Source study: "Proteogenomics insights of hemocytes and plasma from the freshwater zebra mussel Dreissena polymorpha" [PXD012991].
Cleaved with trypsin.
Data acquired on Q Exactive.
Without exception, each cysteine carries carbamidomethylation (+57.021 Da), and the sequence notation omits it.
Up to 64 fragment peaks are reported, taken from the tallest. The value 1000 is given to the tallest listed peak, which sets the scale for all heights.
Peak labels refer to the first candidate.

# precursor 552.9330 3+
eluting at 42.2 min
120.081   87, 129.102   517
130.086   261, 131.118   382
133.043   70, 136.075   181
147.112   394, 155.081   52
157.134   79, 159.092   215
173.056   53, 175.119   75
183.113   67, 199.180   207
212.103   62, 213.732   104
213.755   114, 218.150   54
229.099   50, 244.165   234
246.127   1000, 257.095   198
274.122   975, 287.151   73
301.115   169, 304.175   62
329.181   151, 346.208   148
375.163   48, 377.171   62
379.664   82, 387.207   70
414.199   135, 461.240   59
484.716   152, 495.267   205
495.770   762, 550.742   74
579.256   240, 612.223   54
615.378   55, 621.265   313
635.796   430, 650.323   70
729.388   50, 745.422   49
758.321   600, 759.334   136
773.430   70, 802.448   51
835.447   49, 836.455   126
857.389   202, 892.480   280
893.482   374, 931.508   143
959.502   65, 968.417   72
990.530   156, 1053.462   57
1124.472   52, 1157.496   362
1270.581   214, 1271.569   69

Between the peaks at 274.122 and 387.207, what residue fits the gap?
The gap amounts to 113.085; the matching residue is leucine or isoleucine (L/I) at residue mass 113.084.

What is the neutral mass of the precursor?
Subtract 1.00728 from the m/z and multiply the result by 3: 1655.777 Da.

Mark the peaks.
y1-H2O	129.102
y1-NH3	130.086
imm(C(cam))	133.043
y1	147.112
int GD	173.056
y2	218.150
a2	246.127
b2	274.122
int GDQ	301.115
y3-NH3	329.181
y3	346.208
y6^2	379.664
b3	387.207
int LGDQ	414.199
y4	461.240
y8-NH3^2	484.716
y9^2	550.742
y10^2	579.256
y5	621.265
y11^2	635.796
y6	758.321
y7	857.389
y8-NH3	968.417
y10	1157.496
y11	1270.581

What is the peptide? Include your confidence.
ICILGDQVHCDQAK [0.99]